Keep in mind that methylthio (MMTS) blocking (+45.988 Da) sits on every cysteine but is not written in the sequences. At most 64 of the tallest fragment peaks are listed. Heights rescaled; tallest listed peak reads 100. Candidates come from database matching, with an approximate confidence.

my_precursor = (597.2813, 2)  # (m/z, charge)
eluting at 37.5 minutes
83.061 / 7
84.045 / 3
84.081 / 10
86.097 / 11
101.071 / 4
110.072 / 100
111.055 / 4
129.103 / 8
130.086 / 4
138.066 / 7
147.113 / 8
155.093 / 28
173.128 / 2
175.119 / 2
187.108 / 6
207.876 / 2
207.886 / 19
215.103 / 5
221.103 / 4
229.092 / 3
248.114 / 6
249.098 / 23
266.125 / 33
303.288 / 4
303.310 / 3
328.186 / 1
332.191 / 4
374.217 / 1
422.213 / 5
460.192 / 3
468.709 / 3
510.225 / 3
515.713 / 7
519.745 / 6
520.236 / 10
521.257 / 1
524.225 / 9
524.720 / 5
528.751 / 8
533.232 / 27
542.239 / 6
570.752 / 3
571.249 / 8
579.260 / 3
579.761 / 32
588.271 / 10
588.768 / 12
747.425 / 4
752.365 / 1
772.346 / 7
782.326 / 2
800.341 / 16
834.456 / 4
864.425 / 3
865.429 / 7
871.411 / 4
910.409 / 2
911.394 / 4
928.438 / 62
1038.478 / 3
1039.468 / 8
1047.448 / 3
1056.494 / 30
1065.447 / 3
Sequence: HQEFKSCLR
Chance of being right: 98%
Competing matches: none
Calculated mass: 1192.5481 Da
Precursor error: -0.1 ppm
Matched intensity: 57%
Cleavages seen: 5 of 8
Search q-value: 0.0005
Source protein: Spectrin alpha chain, non-erythrocytic 1 (Sptan1, P16546)
Position in protein: 2345-2353
Specificity: one end was not made by the enzyme
Ions assigned: 110.072 Imm-H | 928.438 y7 | 266.125 b2 | 1056.494 y8 | 249.098 b2-NH3 | 588.768 p-NH3(2+) | 86.097 Imm-L/I | 588.271 p-H2O(2+) | 520.236 y8-NH3(2+) | 84.081 Imm-K-NH3 | 524.225 y4 | 528.751 y8(2+) | 1039.468 y8-NH3 | 519.745 y8-H2O(2+) | 248.114 b2-H2O | 542.239 b4 | 101.071 Imm-Q | 510.225 b8(2+) | 84.045 Imm-E-H2O | 1038.478 y8-H2O | 175.119 y1

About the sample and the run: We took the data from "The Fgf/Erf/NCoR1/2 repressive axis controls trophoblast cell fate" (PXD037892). The analysed material came from Mus musculus. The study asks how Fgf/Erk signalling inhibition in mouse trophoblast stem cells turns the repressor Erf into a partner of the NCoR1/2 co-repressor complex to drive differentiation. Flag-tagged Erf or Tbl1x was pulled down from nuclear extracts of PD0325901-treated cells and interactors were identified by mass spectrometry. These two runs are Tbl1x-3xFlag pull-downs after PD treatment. Sample conditions: strain: TSGFP trophoblast stem cell line; material: trophoblast stem cells; genotype: Tbl1x-3xFlag overexpression; treatment: PD0325901; dose: 3 µM; extract: anti-FLAG co-immunoprecipitation of nuclear extract, on-bead digest; method: Q Exactive HF. Enzymatic digestion was performed using trypsin. Fragmentation type: HCD.